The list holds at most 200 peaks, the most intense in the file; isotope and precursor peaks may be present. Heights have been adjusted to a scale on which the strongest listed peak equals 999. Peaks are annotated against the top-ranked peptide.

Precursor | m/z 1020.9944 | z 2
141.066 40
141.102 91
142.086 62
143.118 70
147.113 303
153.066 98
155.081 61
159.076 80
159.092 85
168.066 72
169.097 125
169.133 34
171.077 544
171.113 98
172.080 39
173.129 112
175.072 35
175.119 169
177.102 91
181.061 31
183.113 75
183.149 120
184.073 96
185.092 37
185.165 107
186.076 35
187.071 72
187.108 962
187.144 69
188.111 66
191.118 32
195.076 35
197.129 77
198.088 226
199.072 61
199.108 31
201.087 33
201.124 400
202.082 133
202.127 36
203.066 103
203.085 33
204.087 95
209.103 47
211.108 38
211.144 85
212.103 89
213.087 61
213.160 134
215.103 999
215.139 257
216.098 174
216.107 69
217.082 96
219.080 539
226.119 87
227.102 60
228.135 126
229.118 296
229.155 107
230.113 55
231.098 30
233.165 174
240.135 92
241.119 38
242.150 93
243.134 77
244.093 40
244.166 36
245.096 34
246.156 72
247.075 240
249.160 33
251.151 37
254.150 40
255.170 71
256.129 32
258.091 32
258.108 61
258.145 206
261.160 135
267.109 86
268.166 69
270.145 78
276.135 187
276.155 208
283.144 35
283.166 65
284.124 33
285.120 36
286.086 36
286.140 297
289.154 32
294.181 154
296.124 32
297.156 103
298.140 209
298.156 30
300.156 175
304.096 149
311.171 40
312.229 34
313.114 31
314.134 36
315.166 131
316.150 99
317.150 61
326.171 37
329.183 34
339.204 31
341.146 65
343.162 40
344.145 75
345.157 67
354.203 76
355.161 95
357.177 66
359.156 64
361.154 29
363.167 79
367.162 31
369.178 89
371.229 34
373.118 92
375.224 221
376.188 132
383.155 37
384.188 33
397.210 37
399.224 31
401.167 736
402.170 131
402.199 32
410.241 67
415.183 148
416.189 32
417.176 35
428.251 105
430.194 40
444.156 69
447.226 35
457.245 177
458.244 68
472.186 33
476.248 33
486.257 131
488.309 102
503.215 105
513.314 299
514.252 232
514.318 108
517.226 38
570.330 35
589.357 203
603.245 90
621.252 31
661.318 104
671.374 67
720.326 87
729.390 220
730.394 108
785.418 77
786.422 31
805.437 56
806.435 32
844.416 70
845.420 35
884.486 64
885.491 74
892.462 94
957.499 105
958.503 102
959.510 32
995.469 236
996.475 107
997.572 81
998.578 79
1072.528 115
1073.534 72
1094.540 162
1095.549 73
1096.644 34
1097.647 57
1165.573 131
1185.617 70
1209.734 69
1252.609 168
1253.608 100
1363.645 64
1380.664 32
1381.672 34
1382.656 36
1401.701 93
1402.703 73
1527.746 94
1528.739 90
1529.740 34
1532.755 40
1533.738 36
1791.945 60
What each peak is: y1 at 147.113, y2 at 276.155, y3 at 375.224, y4 at 488.309, y5 at 589.357, y7 at 805.437, y8 at 892.462, y9 at 995.469, y10 at 1094.540, y11 at 1165.573, y12 at 1252.609, y13 at 1380.664, y14 at 1527.746, b2 at 215.103, b3 at 286.140, b4 at 401.167, b5 at 514.252, b6 at 661.318, y13-NH3 at 1363.645, b4-H2O at 383.155, a2 at 187.108, a3 at 258.145, a5 at 486.257, int ADL at 300.156, int FQS-H2O at 345.157, int SAVC at 361.154, int FQS at 363.167, int DLF at 376.188, int VADL at 399.224, int ADLF at 447.226, int LFQS at 476.248, a2 isotope at 188.111, b2 isotope at 216.107, b4 isotope at 402.170, y7 isotope at 806.435, y9 isotope at 996.475, y10 isotope at 1095.549, y12 isotope at 1253.608, y13 isotope at 1381.672, y14 isotope at 1528.739, y14 2nd isotope at 1529.740
Candidate peptides:
  DVADLFQSAVCSSETLVEK | near certain
PTMs: none; Calculated mass: 2039.9721 Da; Mass error: +1.0 ppm; Precursor neutral mass: 2039.974 Da

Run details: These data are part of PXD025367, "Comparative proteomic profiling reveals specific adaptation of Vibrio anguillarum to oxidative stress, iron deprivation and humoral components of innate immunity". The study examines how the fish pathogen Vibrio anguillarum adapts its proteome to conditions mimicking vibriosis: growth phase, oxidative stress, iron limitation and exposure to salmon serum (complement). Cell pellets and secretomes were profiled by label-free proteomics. The sample: organism: Vibrio anguillarum. Proteolysis: trypsin. MS/MS on Q Exactive, fragmentation by HCD.